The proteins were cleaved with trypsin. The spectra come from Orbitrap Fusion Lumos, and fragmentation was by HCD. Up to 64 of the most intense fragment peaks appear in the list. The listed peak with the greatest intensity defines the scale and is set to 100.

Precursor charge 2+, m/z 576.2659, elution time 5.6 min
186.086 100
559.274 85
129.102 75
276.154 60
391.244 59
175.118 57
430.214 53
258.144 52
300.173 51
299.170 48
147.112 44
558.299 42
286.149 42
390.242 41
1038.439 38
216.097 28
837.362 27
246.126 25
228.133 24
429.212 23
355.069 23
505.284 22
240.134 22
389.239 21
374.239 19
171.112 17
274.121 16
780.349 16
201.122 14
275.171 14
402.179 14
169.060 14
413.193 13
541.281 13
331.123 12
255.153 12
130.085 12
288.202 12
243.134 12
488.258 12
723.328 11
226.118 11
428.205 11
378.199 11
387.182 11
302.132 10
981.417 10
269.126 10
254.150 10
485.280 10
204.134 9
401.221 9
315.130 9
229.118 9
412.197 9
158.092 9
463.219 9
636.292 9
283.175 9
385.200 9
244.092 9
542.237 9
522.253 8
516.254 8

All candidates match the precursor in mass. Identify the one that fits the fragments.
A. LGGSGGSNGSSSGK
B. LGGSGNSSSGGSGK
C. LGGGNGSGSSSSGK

Answer: A

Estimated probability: 90%
What each peak is:
- 129.10: y1-H2O
- 130.09: y1-NH3
- 147.11: y1
- 171.11: b2
- 204.13: y2
- 228.13: b3
- 378.20: y4
- 429.21: b6
- 522.25: y6
- 636.29: y7
- 723.33: y8
- 780.35: y9
- 837.36: y10
- 981.42: y12
- 1038.44: y13